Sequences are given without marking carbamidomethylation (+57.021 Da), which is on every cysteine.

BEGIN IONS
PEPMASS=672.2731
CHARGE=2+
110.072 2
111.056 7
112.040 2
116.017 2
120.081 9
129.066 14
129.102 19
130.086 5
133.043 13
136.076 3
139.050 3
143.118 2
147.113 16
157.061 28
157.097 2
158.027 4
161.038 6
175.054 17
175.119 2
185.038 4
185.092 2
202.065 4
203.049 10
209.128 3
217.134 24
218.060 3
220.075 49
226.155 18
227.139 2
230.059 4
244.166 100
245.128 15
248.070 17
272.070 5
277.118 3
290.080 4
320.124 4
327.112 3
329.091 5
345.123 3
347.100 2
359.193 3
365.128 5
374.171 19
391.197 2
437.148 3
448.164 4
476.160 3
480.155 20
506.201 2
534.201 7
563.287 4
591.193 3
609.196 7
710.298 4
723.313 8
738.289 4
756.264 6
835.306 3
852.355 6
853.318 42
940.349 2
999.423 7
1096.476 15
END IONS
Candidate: CSPFECGFDPK
Chance of being right: 99%
Formula: C58H82N14O19S2
Theoretical neutral mass: 1342.5322 Da
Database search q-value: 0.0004
From protein: NADH-ubiquinone oxidoreductase chain 3 (ND3, A0A6H1YCK1)
Position in protein: 36-46
Stretches of unproven order: C1-S2, G7-F8
Fragment ions: 147.11 y1, 244.17 y2, 359.19 y3, 563.29 y5, 723.31 y6, 852.36 y7, 999.42 y8, 1096.48 y9, 248.07 b2, 345.12 b3, 129.10 y1-H2O, 130.09 y1-NH3, 226.16 y2-H2O, 227.14 y2-NH3, 230.06 b2-H2O, 327.11 b3-H2O, 133.04 a1, 220.08 a2, 157.10 internal-SP-CO, 185.09 internal-SP, 217.13 internal-PF-CO, 218.06 internal-CG, 245.13 internal-PF, 272.07 internal-EC-H2O, 277.12 internal-FE, 290.08 internal-EC, 320.12 internal-GFD, 329.09 internal-ECG-H2O, 347.10 internal-ECG, 365.13 internal-CGF, 374.17 internal-PFE, 437.15 internal-FEC, 480.16 internal-CGFD, 534.20 internal-PFEC, 738.29 internal-PFECGF, 120.08 Imm-F

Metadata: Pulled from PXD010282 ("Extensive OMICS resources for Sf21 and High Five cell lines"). Species in the dataset: Spodoptera frugiperda and Trichoplusia ni. Sample details: strain: Sf21; material: cells; extract: tryptic peptides, high pH reversed-phase prefractionated; method: MaxQuant Andromeda peak list, HCD FTMS. The enzyme used for digestion was trypsin. Fragment m/z values are singly charged equivalents where a charge could be assigned, and as recorded otherwise.